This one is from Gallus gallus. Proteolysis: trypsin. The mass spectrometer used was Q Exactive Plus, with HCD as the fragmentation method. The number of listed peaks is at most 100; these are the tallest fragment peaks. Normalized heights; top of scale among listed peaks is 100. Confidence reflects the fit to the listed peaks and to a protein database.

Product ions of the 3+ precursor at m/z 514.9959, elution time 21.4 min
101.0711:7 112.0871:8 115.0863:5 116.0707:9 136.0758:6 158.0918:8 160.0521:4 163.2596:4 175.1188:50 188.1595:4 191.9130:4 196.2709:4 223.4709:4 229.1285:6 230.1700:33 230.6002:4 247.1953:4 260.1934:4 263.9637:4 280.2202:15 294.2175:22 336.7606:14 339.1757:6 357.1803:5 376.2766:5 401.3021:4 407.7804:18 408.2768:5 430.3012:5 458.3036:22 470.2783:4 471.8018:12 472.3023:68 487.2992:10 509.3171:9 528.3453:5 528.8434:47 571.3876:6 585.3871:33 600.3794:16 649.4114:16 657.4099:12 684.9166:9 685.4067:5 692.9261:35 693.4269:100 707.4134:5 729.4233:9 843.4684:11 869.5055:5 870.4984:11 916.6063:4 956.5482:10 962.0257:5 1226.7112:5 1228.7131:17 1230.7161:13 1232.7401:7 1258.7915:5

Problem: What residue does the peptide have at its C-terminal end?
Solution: R, arginine.

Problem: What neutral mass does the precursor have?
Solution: The m/z less the proton mass (1.00728), all multiplied by 3, is 1541.966 Da.

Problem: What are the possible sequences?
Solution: [TMT6plex]-K[TMT6plex]LNEILQAR (almost certain)

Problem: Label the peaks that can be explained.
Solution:
101.0711  imm(Q)
112.0871  imm(R-NH3)
158.0918  y1-NH3
175.1188  y1
229.1285  y2-NH3
230.1700  intact tag
294.2175  b1++
407.7804  b3++
472.3023  b4++
487.2992  y4
509.3171  prec-NH3+++
528.8434  b5++
585.3871  b6++
600.3794  y5
649.4114  b7++
729.4233  y6
843.4684  y7
956.5482  y8

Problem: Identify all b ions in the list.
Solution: b1, b3, b4, b5, b6 and b7.

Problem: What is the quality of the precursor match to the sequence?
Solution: Theory gives m/z 514.9959; the error is then 0.0 ppm.

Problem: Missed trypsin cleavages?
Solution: 1, on the C-terminal side of K1.